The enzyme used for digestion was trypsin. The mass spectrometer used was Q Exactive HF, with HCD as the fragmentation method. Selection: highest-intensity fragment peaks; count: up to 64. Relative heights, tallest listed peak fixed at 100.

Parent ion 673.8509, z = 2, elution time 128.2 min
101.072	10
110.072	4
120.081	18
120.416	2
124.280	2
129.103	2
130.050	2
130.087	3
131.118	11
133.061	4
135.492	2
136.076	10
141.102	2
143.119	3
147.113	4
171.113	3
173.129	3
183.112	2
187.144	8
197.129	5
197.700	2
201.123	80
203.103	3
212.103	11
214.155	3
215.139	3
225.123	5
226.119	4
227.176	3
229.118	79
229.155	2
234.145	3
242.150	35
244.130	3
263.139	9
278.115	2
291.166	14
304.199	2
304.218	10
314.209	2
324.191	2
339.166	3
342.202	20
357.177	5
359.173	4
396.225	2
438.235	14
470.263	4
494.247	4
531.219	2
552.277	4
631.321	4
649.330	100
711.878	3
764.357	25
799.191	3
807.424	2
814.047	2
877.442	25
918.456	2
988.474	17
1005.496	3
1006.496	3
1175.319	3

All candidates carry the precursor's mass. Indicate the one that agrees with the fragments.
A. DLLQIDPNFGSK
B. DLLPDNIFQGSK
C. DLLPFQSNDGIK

DLLQIDPNFGSK, listed as A. The counts of b and y ions that match are 12 for A, 6 for B and 4 for C.

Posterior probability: 0.99
Peak assignments:
ion	m/z
imm(Q)	101.072
imm(F)	120.081
y1-H2O	129.103
y1-NH3	130.087
y1	147.113
a2	201.123
internal PN	212.103
internal LQ-CO	214.155
internal LL	227.176
b2	229.118
y2	234.145
internal LQ	242.150
y3	291.166
a3	314.209
b3-H2O	324.191
b3	342.202
internal QID	357.177
internal PNF	359.173
y4	438.235
b4	470.263
y9-H2O 2+	494.247
y5	552.277
y6-H2O	631.321
y6	649.330
y7	764.357
y8	877.442
y9-NH3	988.474
y9	1005.496
y9 iso1	1006.496